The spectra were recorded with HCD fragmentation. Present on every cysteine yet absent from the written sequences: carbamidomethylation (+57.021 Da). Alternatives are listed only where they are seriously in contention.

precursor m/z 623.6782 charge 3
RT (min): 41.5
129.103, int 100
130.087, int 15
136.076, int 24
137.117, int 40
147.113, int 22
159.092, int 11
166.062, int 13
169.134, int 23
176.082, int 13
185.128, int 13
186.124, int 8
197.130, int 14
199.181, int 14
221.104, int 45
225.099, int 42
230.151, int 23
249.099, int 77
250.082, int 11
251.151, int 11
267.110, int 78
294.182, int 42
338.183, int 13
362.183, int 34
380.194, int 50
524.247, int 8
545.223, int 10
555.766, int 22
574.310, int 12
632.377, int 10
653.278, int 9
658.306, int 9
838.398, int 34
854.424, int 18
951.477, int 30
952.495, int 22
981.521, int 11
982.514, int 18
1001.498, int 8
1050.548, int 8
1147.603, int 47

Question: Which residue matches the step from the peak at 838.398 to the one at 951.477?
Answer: The distance between the peaks is 113.079, which fits the residue mass of leucine or isoleucine (L/I), 113.084.

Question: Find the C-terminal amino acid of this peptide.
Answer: K, that is, lysine.

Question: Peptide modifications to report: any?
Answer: No, there is none to report.

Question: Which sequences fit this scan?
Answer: EHLITKPVLGKDEDFK
Reliability: 99%

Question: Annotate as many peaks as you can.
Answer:
129.103	y1-H2O+
267.110	b2+
249.099	b2-H2O+
380.194	b3+
1147.603	y10+
294.182	y2+
838.398	y7+
362.183	b3-H2O+
951.477	y8+
169.134	int. PV-CO
230.151	int. TK
147.113	y1+
130.087	y1-NH3+
197.130	int. PV
574.310	y10++
251.151	int. HL
653.278	y5+
1050.548	y9+
186.124	int. GK

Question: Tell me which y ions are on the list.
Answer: y1, y2, y5, y7, y8, y9 and y10.

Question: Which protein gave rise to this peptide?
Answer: Bifunctional glutamate/proline--tRNA ligase (EPRS1, P07814), residues 627 to 642.